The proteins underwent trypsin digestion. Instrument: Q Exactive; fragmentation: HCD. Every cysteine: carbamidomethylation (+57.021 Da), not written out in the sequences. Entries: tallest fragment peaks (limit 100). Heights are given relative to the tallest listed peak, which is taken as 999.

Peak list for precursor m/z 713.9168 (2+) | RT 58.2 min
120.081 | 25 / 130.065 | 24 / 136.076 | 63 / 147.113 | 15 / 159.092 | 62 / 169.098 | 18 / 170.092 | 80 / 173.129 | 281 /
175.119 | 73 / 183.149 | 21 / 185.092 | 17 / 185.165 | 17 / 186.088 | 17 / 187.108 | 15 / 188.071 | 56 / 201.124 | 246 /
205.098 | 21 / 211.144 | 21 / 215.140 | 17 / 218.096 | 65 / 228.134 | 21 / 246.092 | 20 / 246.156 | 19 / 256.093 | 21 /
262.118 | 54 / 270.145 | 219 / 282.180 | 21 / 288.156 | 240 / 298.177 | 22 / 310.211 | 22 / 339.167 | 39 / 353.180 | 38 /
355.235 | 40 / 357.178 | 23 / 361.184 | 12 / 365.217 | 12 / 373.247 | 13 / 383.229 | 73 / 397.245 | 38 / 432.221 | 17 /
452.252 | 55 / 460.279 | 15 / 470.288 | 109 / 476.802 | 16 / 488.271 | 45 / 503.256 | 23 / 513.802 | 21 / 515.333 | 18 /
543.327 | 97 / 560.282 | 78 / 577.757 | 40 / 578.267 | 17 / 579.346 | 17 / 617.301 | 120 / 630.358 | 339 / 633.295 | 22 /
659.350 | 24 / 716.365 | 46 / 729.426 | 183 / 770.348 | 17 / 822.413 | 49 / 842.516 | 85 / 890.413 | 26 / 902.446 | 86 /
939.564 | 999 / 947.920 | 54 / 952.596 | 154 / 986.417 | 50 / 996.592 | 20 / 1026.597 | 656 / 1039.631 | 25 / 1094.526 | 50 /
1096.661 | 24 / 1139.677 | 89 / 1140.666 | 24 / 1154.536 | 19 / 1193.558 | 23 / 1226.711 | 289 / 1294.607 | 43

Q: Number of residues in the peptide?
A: Its length is 14 residues.

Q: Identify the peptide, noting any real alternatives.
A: TVSISPLVSPATVR, 0.99

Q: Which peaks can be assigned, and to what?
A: 169.098: internal-PA; 173.129: a2; 175.119: y1; 183.149: internal-PL-CO; 185.092: internal-SP; 187.108: internal-VS; 201.124: b2; 211.144: internal-PL; 270.145: b3-H2O; 288.156: b3; 298.177: internal-ISP; 310.211: internal-PLV; 357.178: internal-SPAT; 365.217: y7^2+; 383.229: b4-H2O; 397.245: internal-SPLV; 460.279: a5; 470.288: y9^2+; 488.271: b5; 513.802: y10^2+; 543.327: y5; 630.358: y6; 729.426: y7; 842.516: y8; 939.564: y9; 1026.597: y10; 1139.677: y11; 1226.711: y12

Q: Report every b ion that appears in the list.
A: b2, b3 and b5.

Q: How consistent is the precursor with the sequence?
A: Theoretical m/z = 713.9168, thus error = -0.1 ppm.

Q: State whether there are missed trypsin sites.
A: It has none.